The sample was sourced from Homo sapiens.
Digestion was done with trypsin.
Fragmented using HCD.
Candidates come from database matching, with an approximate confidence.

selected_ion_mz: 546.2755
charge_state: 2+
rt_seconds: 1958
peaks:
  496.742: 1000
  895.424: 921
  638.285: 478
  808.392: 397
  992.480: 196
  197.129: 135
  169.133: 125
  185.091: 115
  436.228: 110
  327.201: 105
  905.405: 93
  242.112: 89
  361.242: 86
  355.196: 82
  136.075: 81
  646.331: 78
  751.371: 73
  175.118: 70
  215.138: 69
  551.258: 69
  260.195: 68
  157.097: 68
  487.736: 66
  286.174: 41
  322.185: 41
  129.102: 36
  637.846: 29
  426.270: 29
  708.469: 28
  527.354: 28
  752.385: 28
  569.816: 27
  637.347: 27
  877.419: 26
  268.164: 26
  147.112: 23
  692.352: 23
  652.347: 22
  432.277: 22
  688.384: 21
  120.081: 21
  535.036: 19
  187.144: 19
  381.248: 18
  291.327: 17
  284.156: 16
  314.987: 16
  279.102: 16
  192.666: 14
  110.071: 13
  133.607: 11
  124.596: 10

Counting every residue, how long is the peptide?
The peptide is 10 residues long.

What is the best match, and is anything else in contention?
1. VPSGISDNFR 0.99

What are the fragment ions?
Imm-F 120.08; PS-CO internal 157.10; a2 169.13; y1 175.12; PS internal 185.09; b2 197.13; PSG internal 242.11; b3 284.16; y2 322.19; PSGI internal 355.20; y3 436.23; y9-H2O^2 487.74; y9^2 496.74; y4 551.26; y5 638.29; y6 751.37; y7 808.39; y8-H2O 877.42; y8 895.42; y9 992.48

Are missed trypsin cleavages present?
Zero missed sites.

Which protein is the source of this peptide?
Minichromosome maintenance domain-containing protein 2 (MCMDC2, Q4G0Z9), residues 279 to 288.